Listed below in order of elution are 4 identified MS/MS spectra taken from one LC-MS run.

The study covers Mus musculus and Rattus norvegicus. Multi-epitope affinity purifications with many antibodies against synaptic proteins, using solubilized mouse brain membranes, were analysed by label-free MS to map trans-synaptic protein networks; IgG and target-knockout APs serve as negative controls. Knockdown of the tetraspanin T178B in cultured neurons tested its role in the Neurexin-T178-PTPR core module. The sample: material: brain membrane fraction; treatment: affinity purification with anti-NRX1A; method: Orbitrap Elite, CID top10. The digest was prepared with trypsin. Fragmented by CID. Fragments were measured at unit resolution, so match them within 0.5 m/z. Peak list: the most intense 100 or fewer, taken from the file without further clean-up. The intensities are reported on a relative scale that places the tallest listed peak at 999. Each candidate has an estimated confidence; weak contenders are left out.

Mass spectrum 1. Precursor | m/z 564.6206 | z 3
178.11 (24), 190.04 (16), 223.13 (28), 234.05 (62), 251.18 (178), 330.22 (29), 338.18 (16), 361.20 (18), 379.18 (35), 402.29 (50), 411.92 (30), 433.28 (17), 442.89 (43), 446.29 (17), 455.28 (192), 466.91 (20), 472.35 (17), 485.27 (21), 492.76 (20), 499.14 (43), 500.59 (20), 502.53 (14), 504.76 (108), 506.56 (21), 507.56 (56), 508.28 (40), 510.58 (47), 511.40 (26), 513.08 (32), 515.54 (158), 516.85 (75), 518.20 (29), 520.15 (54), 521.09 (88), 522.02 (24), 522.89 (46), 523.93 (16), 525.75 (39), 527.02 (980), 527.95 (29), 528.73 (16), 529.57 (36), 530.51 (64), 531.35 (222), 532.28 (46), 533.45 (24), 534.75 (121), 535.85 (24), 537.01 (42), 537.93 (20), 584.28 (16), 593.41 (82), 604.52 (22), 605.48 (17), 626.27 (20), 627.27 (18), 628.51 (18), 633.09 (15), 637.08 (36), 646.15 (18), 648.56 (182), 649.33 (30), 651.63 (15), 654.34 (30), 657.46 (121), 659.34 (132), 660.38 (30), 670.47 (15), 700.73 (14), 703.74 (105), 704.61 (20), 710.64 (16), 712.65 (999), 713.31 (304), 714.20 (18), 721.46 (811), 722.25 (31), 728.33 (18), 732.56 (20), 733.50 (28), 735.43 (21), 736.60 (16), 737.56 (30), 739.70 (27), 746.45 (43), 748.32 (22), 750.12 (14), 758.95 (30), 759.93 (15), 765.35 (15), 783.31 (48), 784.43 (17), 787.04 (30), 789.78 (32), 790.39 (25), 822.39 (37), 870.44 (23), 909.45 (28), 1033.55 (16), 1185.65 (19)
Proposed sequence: LHQQFESYKEQVR (99%)
Explained intensity: 62%; Neutral mass: 1690.840 Da
Fragment annotation: 223.13 -> a2; 251.18 -> b2; 379.18 -> b3; 402.29 -> y3; 411.92 -> y6 2+; 455.28 -> y7 2+; 521.09 -> y12-H2O 3+; 527.02 -> y12 3+; 531.35 -> y4; 532.28 -> y4 13C; 593.41 -> y9 2+; 648.56 -> y10-H2O 2+; 654.34 -> b5; 657.46 -> y10 2+; 659.34 -> y5; 660.38 -> y5 13C; 712.65 -> y11-H2O 2+; 721.46 -> y11 2+; 783.31 -> b6; 784.43 -> b6 13C; 822.39 -> y6; 870.44 -> b7; 909.45 -> y7

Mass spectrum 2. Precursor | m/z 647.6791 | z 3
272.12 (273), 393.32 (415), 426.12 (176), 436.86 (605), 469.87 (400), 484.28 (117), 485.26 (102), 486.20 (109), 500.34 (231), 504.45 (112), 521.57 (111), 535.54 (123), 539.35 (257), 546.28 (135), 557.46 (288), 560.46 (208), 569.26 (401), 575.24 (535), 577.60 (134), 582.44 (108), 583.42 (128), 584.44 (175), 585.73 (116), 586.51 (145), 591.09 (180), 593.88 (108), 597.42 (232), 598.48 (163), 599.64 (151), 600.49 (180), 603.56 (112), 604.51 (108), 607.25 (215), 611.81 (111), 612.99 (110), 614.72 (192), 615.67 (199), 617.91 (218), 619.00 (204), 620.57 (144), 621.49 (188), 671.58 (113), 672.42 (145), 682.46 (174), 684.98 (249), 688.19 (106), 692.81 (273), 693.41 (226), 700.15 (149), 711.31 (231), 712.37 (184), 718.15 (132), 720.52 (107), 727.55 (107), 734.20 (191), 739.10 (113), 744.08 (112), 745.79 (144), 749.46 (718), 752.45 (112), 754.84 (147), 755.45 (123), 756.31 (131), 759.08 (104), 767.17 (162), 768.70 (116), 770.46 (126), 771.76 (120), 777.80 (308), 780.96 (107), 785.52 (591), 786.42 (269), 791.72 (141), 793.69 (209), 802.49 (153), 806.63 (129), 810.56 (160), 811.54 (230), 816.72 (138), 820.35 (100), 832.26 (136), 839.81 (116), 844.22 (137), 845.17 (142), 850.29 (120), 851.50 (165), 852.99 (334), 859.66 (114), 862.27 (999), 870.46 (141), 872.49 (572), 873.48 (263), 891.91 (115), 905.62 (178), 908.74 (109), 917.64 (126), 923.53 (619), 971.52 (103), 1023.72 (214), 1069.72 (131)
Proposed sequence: SMPAGLTLQAVSPQSLQGR (99%)
Explained intensity: 30%; Protein match: Pleckstrin homology domain containing, family A member 5 (Plekha5, E9Q6H8); Neutral mass: 1940.015 Da
Fragment annotation: 393.32 -> y7 2+; 436.86 -> y8 2+; 535.54 -> b11 2+; 539.35 -> b6-H2O; 557.46 -> b6; 560.46 -> y5; 749.46 -> y14 2+; 777.80 -> y15 2+; 785.52 -> y7; 786.42 -> y7 13C; 791.72 -> b16 2+; 862.27 -> y17 2+; 872.49 -> y8; 873.48 -> y8 13C; 971.52 -> y9; 1069.72 -> b11

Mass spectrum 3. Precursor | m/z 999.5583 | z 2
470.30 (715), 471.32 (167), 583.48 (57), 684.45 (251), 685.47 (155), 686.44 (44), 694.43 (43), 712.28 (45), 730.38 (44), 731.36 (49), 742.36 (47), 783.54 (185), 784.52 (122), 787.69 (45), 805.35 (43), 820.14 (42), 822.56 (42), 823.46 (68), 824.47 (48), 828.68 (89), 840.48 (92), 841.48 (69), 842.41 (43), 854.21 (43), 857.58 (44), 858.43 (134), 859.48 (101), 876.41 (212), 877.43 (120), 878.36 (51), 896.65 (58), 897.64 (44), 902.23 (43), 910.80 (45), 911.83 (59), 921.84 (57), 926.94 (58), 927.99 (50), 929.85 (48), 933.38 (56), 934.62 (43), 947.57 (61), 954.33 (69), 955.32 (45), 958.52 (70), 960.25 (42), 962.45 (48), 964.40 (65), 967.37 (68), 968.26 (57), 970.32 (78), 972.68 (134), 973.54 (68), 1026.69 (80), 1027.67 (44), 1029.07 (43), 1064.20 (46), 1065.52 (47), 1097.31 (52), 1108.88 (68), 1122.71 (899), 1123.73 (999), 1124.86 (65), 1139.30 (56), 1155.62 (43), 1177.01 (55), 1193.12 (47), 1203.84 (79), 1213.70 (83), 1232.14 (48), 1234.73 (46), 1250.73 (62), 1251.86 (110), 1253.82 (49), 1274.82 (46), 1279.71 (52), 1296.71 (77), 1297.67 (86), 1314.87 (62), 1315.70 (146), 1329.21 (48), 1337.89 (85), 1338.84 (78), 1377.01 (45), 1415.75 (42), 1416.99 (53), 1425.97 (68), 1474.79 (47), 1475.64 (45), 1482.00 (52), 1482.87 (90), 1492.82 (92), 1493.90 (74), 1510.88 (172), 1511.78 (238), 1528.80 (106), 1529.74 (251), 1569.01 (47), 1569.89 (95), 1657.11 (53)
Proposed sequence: ASLASSGSSQPELVTIPLIK (99%)
Explained intensity: 41%; Protein match: Membrane-associated guanylate kinase, WW and PDZ domain-containing protein 3 (Magi3, Q9EQJ9); Neutral mass: 1997.102 Da
Fragment annotation: 470.30 -> y4; 471.32 -> y4 13C; 583.48 -> y5; 684.45 -> y6; 730.38 -> b9-H2O; 783.54 -> y7; 784.52 -> y7 13C; 828.68 -> y16 2+; 858.43 -> b10-H2O; 876.41 -> b10; 877.43 -> b10 13C; 896.65 -> y8; 1122.71 -> y10; 1250.73 -> y11; 1296.71 -> b14-H2O; 1297.67 -> b14-NH3; 1337.89 -> y12; 1338.84 -> y12 13C; 1415.75 -> b15; 1510.88 -> b16-H2O; 1511.78 -> b16-NH3; 1528.80 -> b16

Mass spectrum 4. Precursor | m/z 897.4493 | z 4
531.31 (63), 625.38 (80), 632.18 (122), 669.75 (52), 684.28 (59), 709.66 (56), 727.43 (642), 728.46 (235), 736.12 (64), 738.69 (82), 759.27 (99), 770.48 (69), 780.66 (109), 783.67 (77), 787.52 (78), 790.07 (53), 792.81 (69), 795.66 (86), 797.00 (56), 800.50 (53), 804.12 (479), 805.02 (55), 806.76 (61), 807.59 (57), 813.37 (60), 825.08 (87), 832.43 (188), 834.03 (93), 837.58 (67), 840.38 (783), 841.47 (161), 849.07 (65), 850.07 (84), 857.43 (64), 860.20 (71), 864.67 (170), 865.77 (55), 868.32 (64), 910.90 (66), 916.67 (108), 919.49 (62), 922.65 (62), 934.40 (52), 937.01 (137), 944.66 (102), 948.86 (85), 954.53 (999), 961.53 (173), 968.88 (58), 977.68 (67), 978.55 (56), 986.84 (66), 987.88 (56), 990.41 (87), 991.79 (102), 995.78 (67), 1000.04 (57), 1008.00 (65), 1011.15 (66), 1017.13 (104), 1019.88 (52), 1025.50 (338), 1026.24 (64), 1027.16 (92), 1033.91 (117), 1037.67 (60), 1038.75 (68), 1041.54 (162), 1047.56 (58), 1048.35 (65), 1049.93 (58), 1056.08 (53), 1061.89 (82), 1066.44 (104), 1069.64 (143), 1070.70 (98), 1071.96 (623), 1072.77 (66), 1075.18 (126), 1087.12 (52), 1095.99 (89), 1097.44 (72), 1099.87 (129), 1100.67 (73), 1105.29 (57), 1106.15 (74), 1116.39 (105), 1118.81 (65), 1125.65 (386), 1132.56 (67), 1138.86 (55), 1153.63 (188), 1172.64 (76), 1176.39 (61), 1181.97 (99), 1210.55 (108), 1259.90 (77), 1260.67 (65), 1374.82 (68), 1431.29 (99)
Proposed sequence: RVDGESVWHPVSSGIPDC(+57.02)YYNVTQLPVGVTVR (99%)
Explained intensity: 37%; Neutral mass: 3585.768 Da
Fragment annotation: 531.31 -> y5; 727.43 -> y7; 728.46 -> y7 13C; 804.12 -> b15 2+; 840.38 -> y8; 841.47 -> y8 13C; 916.67 -> b24 3+; 954.53 -> b25 3+; 1047.56 -> y18 2+; 1066.44 -> b9; 1069.64 -> y10; 1070.70 -> y10 13C; 1071.96 -> b19 2+